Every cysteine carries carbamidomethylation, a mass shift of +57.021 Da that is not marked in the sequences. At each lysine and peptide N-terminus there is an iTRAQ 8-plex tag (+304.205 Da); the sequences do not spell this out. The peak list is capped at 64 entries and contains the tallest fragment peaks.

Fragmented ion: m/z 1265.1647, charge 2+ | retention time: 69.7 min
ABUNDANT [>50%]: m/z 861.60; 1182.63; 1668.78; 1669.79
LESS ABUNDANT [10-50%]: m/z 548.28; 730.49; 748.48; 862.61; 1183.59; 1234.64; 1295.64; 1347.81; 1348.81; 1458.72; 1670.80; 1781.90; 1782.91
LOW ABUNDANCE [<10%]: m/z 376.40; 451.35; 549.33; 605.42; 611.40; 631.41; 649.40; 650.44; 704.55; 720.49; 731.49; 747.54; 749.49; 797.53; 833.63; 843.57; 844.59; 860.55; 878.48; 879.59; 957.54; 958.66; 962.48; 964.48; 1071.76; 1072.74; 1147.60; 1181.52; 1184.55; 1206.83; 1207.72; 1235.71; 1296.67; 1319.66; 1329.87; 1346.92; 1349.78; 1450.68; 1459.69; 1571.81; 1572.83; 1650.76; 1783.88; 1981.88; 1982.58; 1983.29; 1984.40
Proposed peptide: AGDTVIPLYIPQCGECK (prob. 99%)
Modified residues: only the fixed ones
Calculated mass: 2528.3228 Da
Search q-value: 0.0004
Observed mass: 2528.315 Da
Marked peaks:
b1: 376.40
y1: 451.35
b3: 548.28
b3 13C: 549.33
y2: 611.40
b4-H2O: 631.41
b4: 649.40
b4 13C: 650.44
a5: 720.49
b5-H2O: 730.49
b5-H2O 13C: 731.49
b5: 748.48
b5 13C: 749.49
y4: 797.53
a6: 833.63
b6-H2O: 843.57
b6-H2O 13C: 844.59
b6: 861.60
b6 13C: 862.61
y5: 957.54
b8: 1071.76
b8 13C: 1072.74
y7: 1182.63
y7 13C: 1183.59
b9: 1234.64
b9 13C: 1235.71
y8: 1295.64
y8 13C: 1296.67
b10-H2O: 1329.87
b10: 1347.81
b10 13C: 1348.81
y9: 1458.72
y9 13C: 1459.69
y10: 1571.81
y11-H2O: 1650.76
y11: 1668.78
y11 13C: 1669.79
y12: 1781.90
y12 13C: 1782.91

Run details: Species sampled: Rattus rattus. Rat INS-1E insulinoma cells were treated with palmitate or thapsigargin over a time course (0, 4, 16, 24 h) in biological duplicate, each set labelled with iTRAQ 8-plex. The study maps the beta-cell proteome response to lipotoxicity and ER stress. Sample conditions: material: INS-1E insulinoma cells; strain: INS-1E. Digest: trypsin. MS instrument: LTQ Orbitrap Velos | fragmentation: CID. Fragment masses are of low resolution, good to about 0.5 m/z.